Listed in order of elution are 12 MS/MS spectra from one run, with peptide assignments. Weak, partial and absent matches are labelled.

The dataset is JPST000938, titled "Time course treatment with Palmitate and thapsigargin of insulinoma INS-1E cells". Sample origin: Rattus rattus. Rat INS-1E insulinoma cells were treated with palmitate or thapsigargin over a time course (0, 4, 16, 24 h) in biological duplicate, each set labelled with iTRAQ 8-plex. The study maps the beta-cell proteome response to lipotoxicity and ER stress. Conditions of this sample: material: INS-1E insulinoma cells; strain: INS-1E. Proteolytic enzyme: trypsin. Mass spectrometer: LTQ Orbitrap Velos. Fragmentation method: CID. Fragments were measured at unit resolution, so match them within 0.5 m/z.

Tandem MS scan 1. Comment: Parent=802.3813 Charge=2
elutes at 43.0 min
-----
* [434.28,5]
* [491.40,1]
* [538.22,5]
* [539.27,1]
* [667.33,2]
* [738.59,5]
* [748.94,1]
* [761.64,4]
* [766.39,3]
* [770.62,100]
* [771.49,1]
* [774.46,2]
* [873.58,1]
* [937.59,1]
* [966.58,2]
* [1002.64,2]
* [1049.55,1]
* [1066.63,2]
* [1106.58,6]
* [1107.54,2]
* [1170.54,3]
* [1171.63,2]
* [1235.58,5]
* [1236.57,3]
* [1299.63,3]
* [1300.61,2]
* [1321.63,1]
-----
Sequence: [iTRAQ8plex]-EGM[Oxidation]SIVEAM[Dioxidation]ER [0.40]
Assignments: 538.22 -> y4, 766.39 -> y6, 1170.54 -> y10, 434.28 -> b1, 1066.63 -> b7, 539.27 -> y4 isotope, 1171.63 -> y10 isotope

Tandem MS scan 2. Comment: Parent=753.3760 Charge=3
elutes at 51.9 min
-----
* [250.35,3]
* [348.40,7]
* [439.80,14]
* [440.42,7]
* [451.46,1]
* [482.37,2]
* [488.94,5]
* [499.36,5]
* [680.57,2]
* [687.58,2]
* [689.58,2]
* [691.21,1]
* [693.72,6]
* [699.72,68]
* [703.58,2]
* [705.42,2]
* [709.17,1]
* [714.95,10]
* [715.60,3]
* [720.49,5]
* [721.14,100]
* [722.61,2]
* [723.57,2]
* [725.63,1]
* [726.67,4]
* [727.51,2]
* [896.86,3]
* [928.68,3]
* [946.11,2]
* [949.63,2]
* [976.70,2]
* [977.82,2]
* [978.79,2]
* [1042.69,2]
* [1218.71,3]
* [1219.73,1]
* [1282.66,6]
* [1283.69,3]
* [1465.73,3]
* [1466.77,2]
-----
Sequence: [iTRAQ8plex]-SM[Oxidation]EVLSVTDGGS[Phospho]PVPARR [0.75]
Assignments: 499.36 -> y4, 250.35 -> y4(2+), 348.40 -> y6(2+), 976.70 -> y9, 488.94 -> y9(2+), 1282.66 -> b9, 439.80 -> y9-H3PO4(2+), 1465.73 -> b12-H3PO4, 721.14 -> precursor-H3PO4(3+), 1283.69 -> b9 isotope, 1466.77 -> b12-H3PO4 isotope

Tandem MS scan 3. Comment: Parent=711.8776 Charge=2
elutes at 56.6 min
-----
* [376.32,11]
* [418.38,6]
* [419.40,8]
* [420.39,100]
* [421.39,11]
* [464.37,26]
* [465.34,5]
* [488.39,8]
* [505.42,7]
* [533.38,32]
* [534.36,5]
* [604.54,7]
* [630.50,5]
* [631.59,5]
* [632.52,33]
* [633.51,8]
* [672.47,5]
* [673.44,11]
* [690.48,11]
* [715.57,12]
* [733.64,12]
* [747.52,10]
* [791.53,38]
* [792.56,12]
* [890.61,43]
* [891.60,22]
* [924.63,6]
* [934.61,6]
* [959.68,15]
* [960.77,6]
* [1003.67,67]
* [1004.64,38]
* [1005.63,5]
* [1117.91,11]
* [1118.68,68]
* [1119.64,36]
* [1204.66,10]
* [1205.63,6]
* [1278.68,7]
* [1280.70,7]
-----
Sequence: [iTRAQ8plex]-DIVTPEAW[Dioxidation]R [0.85]
Mods: an iTRAQ 8-plex tag on the N-terminus and dioxidation on W8; Theoretical neutral mass: 1421.7457 Da; Matched intensity: 73%
Assignments: 464.37 -> y3, 690.48 -> y5, 791.53 -> y6, 890.61 -> y7, 1003.67 -> y8, 420.39 -> b1, 533.38 -> b2, 632.52 -> b3, 733.64 -> b4, 959.68 -> b6, 376.32 -> y2-NH3, 672.47 -> y5-H2O, 673.44 -> y5-NH3, 715.57 -> b4-H2O, 505.42 -> a2, 604.54 -> a3, 421.39 -> b1 isotope, 465.34 -> y3 isotope, 534.36 -> b2 isotope, 633.51 -> b3 isotope, 792.56 -> y6 isotope, 891.60 -> y7 isotope, 960.77 -> b6 isotope, 1004.64 -> y8 isotope

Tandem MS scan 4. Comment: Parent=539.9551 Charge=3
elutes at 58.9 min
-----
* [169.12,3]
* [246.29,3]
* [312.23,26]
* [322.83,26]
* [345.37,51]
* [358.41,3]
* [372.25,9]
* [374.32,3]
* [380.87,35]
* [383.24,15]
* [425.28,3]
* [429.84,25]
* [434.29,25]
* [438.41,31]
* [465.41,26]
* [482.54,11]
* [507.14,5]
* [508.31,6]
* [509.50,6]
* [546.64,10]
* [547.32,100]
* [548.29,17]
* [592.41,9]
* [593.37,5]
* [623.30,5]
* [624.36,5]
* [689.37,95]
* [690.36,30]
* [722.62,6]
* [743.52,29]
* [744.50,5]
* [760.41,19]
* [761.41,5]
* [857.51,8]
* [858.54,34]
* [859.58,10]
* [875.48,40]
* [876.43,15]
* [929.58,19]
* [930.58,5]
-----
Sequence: [iTRAQ8plex]-EIPVDAPW[Dioxidation]QAR [0.90]
Mods: an iTRAQ 8-plex tag on the N-terminus and dioxidation on W8; Theoretical neutral mass: 1616.8465 Da; Matched intensity: 84%; Protein: Amine oxidase [flavin-containing] A (Maoa, P21396); Position in protein: 137-147
Assignments: 246.29 -> y2, 374.32 -> y3, 592.41 -> y4, 689.37 -> y5, 345.37 -> y5(2+), 760.41 -> y6, 380.87 -> y6(2+), 875.48 -> y7, 438.41 -> y7(2+), 434.29 -> b1, 547.32 -> b2, 322.83 -> b3(2+), 743.52 -> b4, 858.54 -> b5, 429.84 -> b5(2+), 929.58 -> b6, 465.41 -> b6(2+), 722.62 -> b10(2+), 548.29 -> b2 isotope, 690.36 -> y5 isotope, 744.50 -> b4 isotope, 761.41 -> y6 isotope, 859.58 -> b5 isotope, 876.43 -> y7 isotope, 930.58 -> b6 isotope

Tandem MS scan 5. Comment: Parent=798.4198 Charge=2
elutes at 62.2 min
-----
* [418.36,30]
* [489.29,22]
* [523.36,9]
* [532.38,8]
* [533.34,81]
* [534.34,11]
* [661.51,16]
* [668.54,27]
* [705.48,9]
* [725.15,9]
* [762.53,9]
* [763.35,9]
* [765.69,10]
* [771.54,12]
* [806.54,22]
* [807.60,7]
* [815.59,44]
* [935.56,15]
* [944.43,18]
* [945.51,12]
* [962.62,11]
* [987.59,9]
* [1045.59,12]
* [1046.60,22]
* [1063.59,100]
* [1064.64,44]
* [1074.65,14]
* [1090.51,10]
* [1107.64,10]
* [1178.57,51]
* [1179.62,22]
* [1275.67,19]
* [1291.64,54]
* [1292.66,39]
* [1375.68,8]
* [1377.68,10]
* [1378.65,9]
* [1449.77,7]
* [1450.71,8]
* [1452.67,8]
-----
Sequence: [iTRAQ8plex]-LDQETAQW[Dioxidation]LR [0.85]
Mods: an iTRAQ 8-plex tag on the N-terminus and dioxidation on W8; Theoretical neutral mass: 1594.8258 Da; Matched intensity: 71%; Protein: Phosphoglucomutase 2 (Pgm2, F7FLB2); Position in protein: 46-55
Assignments: 705.48 -> y5, 806.54 -> y6, 935.56 -> y7, 1063.59 -> y8, 532.38 -> y8(2+), 1178.57 -> y9, 418.36 -> b1, 533.34 -> b2, 661.51 -> b3, 962.62 -> b6, 1090.51 -> b7, 489.29 -> y3-NH3, 1045.59 -> y8-H2O, 1046.60 -> y8-NH3, 523.36 -> y8-H2O(2+), 1291.64 -> b8-NH3, 762.53 -> a4, 534.34 -> b2 isotope, 807.60 -> y6 isotope, 1064.64 -> y8 isotope, 1179.62 -> y9 isotope, 1292.66 -> b8-NH3 isotope

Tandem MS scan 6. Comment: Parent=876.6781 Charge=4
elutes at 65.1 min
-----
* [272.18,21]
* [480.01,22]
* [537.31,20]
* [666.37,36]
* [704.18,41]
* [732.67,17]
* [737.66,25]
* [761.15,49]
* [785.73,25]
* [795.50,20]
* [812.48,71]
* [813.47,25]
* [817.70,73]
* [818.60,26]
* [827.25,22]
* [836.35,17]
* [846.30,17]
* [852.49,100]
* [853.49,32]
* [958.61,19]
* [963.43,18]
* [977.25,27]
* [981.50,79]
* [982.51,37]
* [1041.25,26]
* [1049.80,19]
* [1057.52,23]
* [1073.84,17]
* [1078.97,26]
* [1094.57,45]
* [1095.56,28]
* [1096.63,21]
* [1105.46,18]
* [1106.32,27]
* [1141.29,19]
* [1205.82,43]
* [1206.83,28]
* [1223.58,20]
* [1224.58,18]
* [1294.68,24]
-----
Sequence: [iTRAQ8plex]-AVIRVDVSM[Oxidation]DGGLTW[Dioxidation]QEAELEGEEQHPR [0.85]
Mods: an iTRAQ 8-plex tag on the N-terminus, oxidation on M9 and dioxidation on W15; Theoretical neutral mass: 3502.6941 Da; Matched intensity: 70%; Protein: Sulfite oxidase, mitochondrial (Suox, Q07116); Position in protein: 457-484
Assignments: 272.18 -> y2, 537.31 -> y4, 666.37 -> y5, 795.50 -> y6, 852.49 -> y7, 981.50 -> y8, 1094.57 -> y9, 1223.58 -> y10, 1294.68 -> y11, 1049.80 -> y18(2+), 958.61 -> b6, 480.01 -> b6(2+), 704.18 -> b10(2+), 761.15 -> b12(2+), 817.70 -> b13(2+), 977.25 -> b15(2+), 1041.25 -> b16(2+), 1105.46 -> b17(2+), 1141.29 -> b18(2+), 1205.82 -> b19(2+), 963.43 -> y8-H2O, 732.67 -> b11(2+) or y19-H2O(3+), 853.49 -> y7 isotope, 982.51 -> y8 isotope, 1095.56 -> y9 isotope, 1224.58 -> y10 isotope

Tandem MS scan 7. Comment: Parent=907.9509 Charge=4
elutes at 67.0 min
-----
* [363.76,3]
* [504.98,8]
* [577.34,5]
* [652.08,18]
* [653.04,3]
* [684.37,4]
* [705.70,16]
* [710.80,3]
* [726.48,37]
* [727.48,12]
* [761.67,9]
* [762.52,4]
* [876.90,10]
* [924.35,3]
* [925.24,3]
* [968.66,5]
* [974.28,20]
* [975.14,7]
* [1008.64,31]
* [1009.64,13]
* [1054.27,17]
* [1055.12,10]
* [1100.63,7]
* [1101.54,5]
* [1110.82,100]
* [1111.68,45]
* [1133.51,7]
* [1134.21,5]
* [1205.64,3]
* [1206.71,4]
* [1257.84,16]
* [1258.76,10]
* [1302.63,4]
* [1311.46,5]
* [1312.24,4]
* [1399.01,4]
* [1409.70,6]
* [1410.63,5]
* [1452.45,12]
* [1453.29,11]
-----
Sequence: [iTRAQ8plex]-VNEDTM[Oxidation]ELIRGPDGVC[Carbamidomethyl]IP[Oxidation]C[Carbamidomethyl]QPGQPGQLVGR [0.20]; or [iTRAQ8plex]-VNEDTM[Oxidation]ELIRGPDGVC[Carbamidomethyl]IPC[Carbamidomethyl]QP[Oxidation]GQPGQLVGR [0.10]; or [iTRAQ8plex]-VNEDTMELIRGP[Oxidation]DGVC[Carbamidomethyl]IP[Oxidation]C[Carbamidomethyl]QPGQPGQLVGR [0.05]
Localization is not certain.
Assignments, taking the likeliest candidate: 726.48 -> y7, 363.76 -> y7(2+), 1008.64 -> y10, 504.98 -> y10(2+), 1409.70 -> y13, 705.70 -> y13(2+), 761.67 -> b10(2+), 974.28 -> b15(2+), 1054.27 -> b16(2+), 1110.82 -> b17(2+), 1311.46 -> b20(2+), 1452.45 -> b23(2+), 968.66 -> y18-H2O(2+), 727.48 -> y7 isotope, 1009.64 -> y10 isotope, 1410.63 -> y13 isotope

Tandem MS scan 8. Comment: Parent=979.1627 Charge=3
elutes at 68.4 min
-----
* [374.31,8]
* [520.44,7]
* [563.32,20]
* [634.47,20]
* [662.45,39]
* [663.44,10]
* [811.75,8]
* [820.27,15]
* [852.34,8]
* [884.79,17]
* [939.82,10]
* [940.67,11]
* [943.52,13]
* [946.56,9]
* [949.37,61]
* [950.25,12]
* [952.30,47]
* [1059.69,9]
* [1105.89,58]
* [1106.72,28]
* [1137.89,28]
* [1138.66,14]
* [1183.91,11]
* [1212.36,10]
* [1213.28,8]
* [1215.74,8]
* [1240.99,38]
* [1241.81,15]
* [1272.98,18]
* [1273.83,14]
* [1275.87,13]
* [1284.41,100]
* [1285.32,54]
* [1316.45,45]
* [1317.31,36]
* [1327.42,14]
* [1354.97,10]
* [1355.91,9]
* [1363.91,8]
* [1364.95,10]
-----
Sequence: [iTRAQ8plex]-SGGGVPTDEEQATGLEREIM[Oxidation]IAAQR [0.65]
Assignments: 374.31 -> y3, 1137.89 -> y20(2+), 563.32 -> b4, 662.45 -> b5, 1059.69 -> b18(2+), 634.47 -> a5, 663.44 -> b5 isotope

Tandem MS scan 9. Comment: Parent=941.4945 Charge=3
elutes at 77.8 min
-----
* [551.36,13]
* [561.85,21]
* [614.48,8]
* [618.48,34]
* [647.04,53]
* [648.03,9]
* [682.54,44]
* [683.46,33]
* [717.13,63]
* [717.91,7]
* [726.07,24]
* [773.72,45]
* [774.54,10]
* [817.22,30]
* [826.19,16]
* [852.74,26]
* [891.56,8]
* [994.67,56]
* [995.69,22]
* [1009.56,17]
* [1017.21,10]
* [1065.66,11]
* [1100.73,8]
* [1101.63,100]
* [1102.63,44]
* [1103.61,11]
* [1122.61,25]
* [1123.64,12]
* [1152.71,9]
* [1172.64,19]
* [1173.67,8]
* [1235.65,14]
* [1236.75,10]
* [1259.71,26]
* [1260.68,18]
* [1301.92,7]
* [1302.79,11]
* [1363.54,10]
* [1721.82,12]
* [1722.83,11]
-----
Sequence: [iTRAQ8plex]-ELM[Oxidation]GEEILGASLSAP[Oxidation]LTC[Carbamidomethyl]YK[iTRAQ8plex] [0.35]
Assignments: 614.48 -> y2, 1101.63 -> y6, 551.36 -> y6(2+), 1172.64 -> y7, 1259.71 -> y8, 1009.56 -> b6, 1122.61 -> b7, 561.85 -> b7(2+), 1235.65 -> b8, 618.48 -> b8(2+), 647.04 -> b9(2+), 682.54 -> b10(2+), 726.07 -> b11(2+), 826.19 -> b13(2+), 1721.82 -> b14, 717.13 -> b11-H2O(2+), 773.72 -> b12-H2O(2+), 817.22 -> b13-H2O(2+), 852.74 -> b14-H2O(2+), 1102.63 -> y6 isotope, 1123.64 -> b7 isotope, 1173.67 -> y7 isotope, 1236.75 -> b8 isotope, 1260.68 -> y8 isotope, 1722.83 -> b14 isotope

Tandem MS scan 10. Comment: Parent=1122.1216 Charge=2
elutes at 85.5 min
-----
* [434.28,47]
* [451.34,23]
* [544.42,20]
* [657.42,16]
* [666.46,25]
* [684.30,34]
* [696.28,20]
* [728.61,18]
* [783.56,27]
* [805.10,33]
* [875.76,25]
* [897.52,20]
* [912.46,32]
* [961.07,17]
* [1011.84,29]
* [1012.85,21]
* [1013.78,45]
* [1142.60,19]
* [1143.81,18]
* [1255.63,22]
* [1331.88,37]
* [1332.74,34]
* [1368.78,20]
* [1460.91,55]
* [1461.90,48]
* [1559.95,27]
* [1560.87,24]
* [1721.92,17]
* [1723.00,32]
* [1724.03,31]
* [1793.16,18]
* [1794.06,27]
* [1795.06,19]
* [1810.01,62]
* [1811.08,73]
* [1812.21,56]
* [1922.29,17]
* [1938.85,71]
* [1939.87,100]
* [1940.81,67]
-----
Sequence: none found

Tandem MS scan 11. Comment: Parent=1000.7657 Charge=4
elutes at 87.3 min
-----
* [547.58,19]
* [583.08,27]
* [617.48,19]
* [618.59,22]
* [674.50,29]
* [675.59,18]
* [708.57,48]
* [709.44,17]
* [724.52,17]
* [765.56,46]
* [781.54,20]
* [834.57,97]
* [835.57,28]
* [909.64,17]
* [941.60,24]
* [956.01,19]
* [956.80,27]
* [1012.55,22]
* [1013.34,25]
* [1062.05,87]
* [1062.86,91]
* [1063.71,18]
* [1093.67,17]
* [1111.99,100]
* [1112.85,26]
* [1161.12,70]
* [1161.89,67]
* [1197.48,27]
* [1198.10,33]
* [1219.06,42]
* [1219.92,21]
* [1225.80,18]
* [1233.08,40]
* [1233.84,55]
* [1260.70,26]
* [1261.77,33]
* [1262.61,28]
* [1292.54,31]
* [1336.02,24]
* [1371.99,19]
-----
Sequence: [iTRAQ8plex]-IAEYLSATVVPLEEFGN[Deamidated]AIDSRELWRGEIQMR as its M+2 isotope [0.40]; or [iTRAQ8plex]-IAEYLSATVVPLEEFGNAIDSRELWRGEIQ[Deamidated]MR as its M+2 isotope [0.05]
Assignments, taking the likeliest candidate: 1219.06 -> y20(2+), 781.54 -> b4, 1012.55 -> b16(2+)

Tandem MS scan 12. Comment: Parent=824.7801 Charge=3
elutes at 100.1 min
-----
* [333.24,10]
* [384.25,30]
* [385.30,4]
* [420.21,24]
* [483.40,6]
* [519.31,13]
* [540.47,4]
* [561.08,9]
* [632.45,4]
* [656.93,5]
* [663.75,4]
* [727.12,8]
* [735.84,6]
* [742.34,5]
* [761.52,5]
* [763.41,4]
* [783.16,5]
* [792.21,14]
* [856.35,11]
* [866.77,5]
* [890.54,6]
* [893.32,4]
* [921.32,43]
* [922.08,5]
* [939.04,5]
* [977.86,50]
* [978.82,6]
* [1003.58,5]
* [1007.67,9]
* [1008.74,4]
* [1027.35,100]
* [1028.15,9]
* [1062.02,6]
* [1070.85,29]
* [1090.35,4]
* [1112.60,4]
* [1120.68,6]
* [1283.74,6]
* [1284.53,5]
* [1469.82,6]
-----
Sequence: [iTRAQ8plex]-GFQEQLLYSVLEELVSTGR [0.90]
Mods: an iTRAQ 8-plex tag on the N-terminus; Theoretical neutral mass: 2471.3215 Da; Matched intensity: 73%; Protein: E3 UFM1-protein ligase 1 (Ufl1, B2GV24); Position in protein: 211-229
Assignments: 333.24 -> y3, 420.21 -> y4, 519.31 -> y5, 632.45 -> y6, 761.52 -> y7, 890.54 -> y8, 1003.58 -> y9, 1007.67 -> b6, 1120.68 -> b7, 561.08 -> b7(2+), 1283.74 -> b8, 1469.82 -> b10, 792.21 -> b11(2+), 856.35 -> b12(2+), 921.32 -> b13(2+), 977.86 -> b14(2+), 1027.35 -> b15(2+), 1070.85 -> b16(2+), 783.16 -> b11-H2O(2+), 1008.74 -> b6 isotope